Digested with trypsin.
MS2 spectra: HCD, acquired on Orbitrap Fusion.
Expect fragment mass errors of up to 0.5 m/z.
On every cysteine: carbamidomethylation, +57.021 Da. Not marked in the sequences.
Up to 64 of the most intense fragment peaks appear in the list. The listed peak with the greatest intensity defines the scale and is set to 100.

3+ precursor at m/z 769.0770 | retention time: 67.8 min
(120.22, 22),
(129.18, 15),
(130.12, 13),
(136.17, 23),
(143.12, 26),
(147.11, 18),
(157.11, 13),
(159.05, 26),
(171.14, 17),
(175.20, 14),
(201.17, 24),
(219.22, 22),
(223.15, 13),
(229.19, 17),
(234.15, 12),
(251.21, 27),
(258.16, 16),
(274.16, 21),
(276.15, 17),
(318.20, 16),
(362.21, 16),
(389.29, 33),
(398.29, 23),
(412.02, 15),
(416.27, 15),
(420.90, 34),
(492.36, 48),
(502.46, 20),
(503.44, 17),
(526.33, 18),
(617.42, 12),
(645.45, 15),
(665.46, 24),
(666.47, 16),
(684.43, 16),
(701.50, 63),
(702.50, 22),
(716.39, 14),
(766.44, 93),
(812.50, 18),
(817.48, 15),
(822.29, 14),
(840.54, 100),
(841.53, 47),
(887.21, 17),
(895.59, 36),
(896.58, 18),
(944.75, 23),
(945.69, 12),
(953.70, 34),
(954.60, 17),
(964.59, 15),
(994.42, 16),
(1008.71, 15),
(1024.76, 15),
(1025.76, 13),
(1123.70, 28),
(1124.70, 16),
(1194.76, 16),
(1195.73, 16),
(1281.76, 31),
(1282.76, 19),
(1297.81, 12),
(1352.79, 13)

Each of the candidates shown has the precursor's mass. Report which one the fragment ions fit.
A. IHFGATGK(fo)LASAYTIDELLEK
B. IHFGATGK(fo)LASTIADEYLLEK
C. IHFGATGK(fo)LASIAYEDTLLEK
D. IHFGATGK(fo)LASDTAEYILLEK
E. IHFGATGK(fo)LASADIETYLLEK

E, sequence IHFGATGK(fo)LASADIETYLLEK. Matched b and y ions: 17 for A, 17 for B, 16 for C, 16 for D and 21 for E.

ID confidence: high, 90%
Ions assigned: 120.22 immonium F; 129.18 y1-H2O; 136.17 immonium Y; 147.11 y1; 223.15 a2; 251.21 b2; 276.15 y2; 389.29 y3; 398.29 b3; 420.90 b8++; 502.46 y4; 526.33 b5; 665.46 y5; 684.43 b7; 766.44 y6; 840.54 b8; 841.53 b8 isotope; 895.59 y7; 896.58 y7 isotope; 953.70 b9; 1008.71 y8; 1024.76 b10; 1123.70 y9; 1124.70 y9 isotope; 1194.76 y10; 1281.76 y11; 1282.76 y11 isotope; 1297.81 b13; 1352.79 y12